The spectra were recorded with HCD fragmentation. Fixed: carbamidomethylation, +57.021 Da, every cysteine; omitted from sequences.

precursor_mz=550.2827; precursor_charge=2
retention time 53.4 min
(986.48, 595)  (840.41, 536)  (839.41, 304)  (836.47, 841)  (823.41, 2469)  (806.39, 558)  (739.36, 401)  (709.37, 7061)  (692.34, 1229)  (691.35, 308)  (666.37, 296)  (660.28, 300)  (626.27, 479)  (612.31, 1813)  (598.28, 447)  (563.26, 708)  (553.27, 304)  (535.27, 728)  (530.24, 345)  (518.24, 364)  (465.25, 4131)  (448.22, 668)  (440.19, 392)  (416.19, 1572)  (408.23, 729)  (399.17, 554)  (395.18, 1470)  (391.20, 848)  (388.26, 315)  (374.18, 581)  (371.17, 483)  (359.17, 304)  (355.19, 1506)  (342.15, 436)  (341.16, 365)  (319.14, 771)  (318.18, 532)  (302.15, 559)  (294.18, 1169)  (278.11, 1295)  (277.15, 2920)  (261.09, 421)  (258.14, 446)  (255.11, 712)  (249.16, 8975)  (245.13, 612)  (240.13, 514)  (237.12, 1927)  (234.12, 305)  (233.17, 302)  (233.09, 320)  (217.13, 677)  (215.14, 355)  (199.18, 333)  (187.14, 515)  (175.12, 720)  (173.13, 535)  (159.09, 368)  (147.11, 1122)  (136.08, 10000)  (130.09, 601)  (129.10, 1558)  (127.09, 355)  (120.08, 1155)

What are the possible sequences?
LYNPFGNFK
Conf.: very strong

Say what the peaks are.
147.11 [y1]; 294.18 [y2]; 408.23 [y3]; 465.25 [y4]; 612.31 [y5]; 709.37 [y6]; 355.19 [y6^2]; 823.41 [y7]; 986.48 [y8]; 277.15 [b2]; 391.20 [b3]; 692.34 [b6]; 806.39 [b7]; 129.10 [y1-H2O]; 130.09 [y1-NH3]; 448.22 [y4-NH3]; 249.16 [a2]; 217.13 [internal PF-CO]; 245.13 [internal PF]; 278.11 [internal YN]; 302.15 [internal PFG]; 319.14 [internal FGN]; 359.17 [internal NPF]; 416.19 [internal NPFG]; 563.26 [internal PFGNF]; 120.08 [Imm-F]; 136.08 [Imm-Y]

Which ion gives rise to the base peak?
m/z 136.08 corresponds to Imm-Y, i.e. the immonium ion of tyrosine.